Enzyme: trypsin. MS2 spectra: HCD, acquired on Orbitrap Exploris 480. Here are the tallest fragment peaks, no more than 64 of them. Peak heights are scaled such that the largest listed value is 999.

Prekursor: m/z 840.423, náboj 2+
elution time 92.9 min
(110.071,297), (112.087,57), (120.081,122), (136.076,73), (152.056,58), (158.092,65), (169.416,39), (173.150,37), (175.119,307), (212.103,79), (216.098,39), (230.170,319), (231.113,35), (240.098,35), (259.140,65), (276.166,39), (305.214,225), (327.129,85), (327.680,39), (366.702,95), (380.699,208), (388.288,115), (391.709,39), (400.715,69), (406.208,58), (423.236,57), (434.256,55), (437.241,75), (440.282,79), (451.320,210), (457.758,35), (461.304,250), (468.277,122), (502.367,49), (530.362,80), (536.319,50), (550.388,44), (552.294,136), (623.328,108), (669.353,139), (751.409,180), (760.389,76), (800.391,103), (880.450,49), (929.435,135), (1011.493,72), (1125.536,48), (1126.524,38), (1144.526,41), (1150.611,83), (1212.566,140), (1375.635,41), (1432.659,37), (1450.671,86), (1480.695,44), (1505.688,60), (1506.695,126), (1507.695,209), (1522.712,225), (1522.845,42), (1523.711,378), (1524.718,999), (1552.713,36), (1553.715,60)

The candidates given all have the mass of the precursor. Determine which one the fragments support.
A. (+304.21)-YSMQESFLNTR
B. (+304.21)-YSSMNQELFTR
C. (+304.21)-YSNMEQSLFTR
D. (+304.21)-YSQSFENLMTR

(+304.21)-YSNMEQSLFTR, labeled C.

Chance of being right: 99%
Ions assigned: 175.119 y1, 276.166 y2, 423.236 y3, 536.319 y4, 751.409 y6, 880.450 y7, 1011.493 y8, 1125.536 y9, 1212.566 y10, 468.277 b1, 669.353 b3, 800.391 b4, 929.435 b5, 1144.526 b7, 158.092 y1-NH3, 259.140 y2-NH3, 406.208 y3-NH3, 1126.524 b7-H2O, 440.282 a1, 112.087 R-NH3 immonium, 120.081 F immonium, 136.076 Y immonium, 305.214 whole tag